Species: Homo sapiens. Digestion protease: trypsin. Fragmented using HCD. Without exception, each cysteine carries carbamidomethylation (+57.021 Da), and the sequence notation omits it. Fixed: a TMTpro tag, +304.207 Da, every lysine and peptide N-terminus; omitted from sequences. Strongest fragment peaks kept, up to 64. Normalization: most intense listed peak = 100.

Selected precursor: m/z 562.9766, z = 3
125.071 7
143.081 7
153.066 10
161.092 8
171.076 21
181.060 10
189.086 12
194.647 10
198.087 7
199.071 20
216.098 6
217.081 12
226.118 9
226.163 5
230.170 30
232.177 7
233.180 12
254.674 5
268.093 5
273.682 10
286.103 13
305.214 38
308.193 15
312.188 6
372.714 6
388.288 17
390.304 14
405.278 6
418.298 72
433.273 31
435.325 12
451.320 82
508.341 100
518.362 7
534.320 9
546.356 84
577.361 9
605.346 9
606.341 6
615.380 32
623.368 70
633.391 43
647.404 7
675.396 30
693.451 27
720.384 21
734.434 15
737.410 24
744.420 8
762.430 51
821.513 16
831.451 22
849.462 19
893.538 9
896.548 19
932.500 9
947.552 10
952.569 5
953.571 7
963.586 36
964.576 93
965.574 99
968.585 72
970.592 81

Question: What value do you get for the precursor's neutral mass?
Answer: Evaluating 3 × (m/z − 1.00728) gives 1685.908 Da.

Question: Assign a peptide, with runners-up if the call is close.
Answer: LQSESTNN(deam)GK
Assignment confidence: firm
Alternatives: none

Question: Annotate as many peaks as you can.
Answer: int(ST-CO) (161.092) | int(ST-H2O) (171.076) | int(ST) (189.086) | int(QS-H2O) (198.087) | int(SE-H2O) (199.071) | int(QS) (216.098) | int(SE) (217.081) | y1++ (226.163) | y2++ (254.674) | cleaved tag (305.214) | y3++ (312.188) | a1+ (390.304) | b1+ (418.298) | y1+ (451.320) | y2+ (508.341) | a2+ (518.362) | b2+ (546.356) | y3-NH3+ (606.341) | b3-H2O+ (615.380) | y3+ (623.368) | b3+ (633.391) | y4-NH3+ (720.384) | a4+ (734.434) | y4+ (737.410) | b4-H2O+ (744.420) | b4+ (762.430) | b5-H2O+ (831.451) | b5+ (849.462) | b6-H2O+ (932.500)